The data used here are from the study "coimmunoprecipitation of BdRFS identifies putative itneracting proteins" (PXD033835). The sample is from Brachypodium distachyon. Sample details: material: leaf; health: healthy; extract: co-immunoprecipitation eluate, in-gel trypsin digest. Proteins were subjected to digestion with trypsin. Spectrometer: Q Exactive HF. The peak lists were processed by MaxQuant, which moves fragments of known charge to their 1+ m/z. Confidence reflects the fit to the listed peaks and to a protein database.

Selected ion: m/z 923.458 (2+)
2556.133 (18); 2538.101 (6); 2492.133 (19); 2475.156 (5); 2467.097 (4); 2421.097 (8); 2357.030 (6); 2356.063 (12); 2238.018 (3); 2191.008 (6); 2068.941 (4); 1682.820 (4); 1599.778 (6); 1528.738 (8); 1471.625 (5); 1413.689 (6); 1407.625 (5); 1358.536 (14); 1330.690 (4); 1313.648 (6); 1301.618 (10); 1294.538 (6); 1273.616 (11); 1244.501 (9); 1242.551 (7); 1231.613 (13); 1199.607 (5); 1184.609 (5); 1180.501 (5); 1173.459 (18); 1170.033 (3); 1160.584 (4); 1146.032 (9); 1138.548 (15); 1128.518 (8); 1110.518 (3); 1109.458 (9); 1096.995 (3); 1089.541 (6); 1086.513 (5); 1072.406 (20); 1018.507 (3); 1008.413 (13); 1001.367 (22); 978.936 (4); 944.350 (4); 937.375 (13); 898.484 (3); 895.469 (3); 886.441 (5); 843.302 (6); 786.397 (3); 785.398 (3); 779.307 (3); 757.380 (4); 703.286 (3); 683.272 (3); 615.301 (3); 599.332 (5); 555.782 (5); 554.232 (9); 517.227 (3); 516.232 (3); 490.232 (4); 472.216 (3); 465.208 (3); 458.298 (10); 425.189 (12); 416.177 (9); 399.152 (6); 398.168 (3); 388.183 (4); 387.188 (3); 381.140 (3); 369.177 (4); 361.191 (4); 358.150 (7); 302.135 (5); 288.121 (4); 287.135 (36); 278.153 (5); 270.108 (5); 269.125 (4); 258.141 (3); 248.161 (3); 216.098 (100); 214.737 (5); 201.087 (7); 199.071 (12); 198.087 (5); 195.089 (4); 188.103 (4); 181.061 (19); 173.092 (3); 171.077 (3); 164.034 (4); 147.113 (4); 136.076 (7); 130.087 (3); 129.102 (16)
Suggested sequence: (+42.01)-SKEEVAAADTSEQPITK
Match confidence: likely, 80%
Other possibilities: SK(+42.01)EEVAAADTSEQPITK (unlikely, 10%)
Same sequence; the site is what is uncertain.
Source protein: Uncharacterized protein (LOC100836595, I1ISB9); Position in protein: 2-18; Measured neutral mass: 1844.901 Da
Peaks accounted for, assuming the first:
y1-H2O+	129.102
y1-NH3+	130.087
y1+	147.113
y2+	248.161
b2+	258.141
b3-H2O+	369.177
b3+	387.188
y4+	458.298
b9++	472.216
b4+	516.232
b5+	615.301
b7+	757.380
y7-NH3+	785.398
y7-NH3+ M+1	786.397
y8-NH3+	886.441
y9+	1018.507
y10+	1089.541
y11+	1160.584
y12+	1231.613
b12-H2O+	1242.551
y13-NH3+	1313.648
y13+	1330.690